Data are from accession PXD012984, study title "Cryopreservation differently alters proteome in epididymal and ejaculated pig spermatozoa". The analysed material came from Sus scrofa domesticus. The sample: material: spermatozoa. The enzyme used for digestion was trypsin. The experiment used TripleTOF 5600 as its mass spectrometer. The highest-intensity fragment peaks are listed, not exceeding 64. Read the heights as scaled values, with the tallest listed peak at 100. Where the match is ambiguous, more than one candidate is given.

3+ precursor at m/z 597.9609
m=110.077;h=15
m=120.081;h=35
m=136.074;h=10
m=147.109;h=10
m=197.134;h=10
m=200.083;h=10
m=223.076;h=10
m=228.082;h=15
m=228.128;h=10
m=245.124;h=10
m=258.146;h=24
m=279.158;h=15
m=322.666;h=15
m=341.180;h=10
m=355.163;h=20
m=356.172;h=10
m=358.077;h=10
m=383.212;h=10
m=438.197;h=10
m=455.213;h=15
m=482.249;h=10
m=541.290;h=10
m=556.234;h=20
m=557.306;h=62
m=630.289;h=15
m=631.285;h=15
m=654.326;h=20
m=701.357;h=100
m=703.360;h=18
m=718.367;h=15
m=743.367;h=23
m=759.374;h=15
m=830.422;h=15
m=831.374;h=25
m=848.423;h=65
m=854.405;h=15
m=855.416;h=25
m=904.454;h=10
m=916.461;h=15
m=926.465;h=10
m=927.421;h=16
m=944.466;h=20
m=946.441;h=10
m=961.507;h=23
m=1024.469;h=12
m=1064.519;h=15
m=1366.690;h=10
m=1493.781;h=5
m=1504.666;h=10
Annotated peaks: 557.306 [y5]; 279.158 [y5 2+]; 322.666 [y6 2+ +S]; 701.357 [y7 +G]; 848.423 [y8 +F]; 961.507 [y9 +L]; 556.234 [b5]; 831.374 [b7 +FQ]; 258.146 [y2-NH3]; 830.422 [y8-H2O]; 944.466 [y9-NH3]; 927.421 [b8-NH3]; 355.163 [int PQE]; 630.289 [int PQEFQ]; 743.367 [int PQEFQL]; 120.081 [F immonium]
Possible sequences:
- SNPQEFQLFGSPGQQK, probability 0.90
PTMs: none
Formula: C79H118N22O26
Precursor mass error: +1.2 ppm
Matched intensity: 55%
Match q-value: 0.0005
Residues whose order the peaks leave open: S1-E5, F6-Q7, P12-K16